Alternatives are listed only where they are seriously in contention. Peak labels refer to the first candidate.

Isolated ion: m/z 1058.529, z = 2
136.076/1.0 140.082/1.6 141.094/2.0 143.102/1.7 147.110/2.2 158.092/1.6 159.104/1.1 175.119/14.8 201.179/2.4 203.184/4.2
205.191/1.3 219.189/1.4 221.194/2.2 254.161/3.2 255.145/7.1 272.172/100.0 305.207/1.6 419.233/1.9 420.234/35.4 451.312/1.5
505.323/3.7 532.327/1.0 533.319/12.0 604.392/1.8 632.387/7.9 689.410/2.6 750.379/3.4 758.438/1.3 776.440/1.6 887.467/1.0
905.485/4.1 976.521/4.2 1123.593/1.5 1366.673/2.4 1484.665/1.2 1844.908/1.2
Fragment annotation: 175.119 [y1]; 272.172 [y2]; 750.379 [y6]; 1484.665 [y13]; 420.234 [b1]; 533.319 [b2]; 632.387 [b3]; 689.410 [b4]; 776.440 [b5]; 905.485 [b6]; 976.521 [b7]; 1123.593 [b8]; 1366.673 [b10]; 1844.908 [b14]; 158.092 [y1-NH3]; 254.161 [y2-H2O]; 255.145 [y2-NH3]; 758.438 [b5-H2O]; 887.467 [b6-H2O]; 505.323 [a2]; 604.392 [a3]; 136.076 [imm Y]
ID: [iTRAQ8plex]-DIVGSEAFQDYVTDPR (0.99)
Mods: an iTRAQ 8-plex tag on the N-terminus; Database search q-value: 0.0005; Order not fixed by the main ion series: Q9-D10, Y11-D14

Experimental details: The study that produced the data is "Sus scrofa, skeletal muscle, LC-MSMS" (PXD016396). The sample comes from Sus scrofa domesticus. Sample details: run type: fraction series; strain: Duroc x Landrace x Large White crossbred; material: longissimus dorsi skeletal muscle; multiplexed diets: control (1.31% lysine), lysine deficiency (0.83% lysine), lysine rescue, pooled reference; fraction: 10. The protease used was trypsin. Data were collected with HCD fragmentation on Orbitrap Fusion.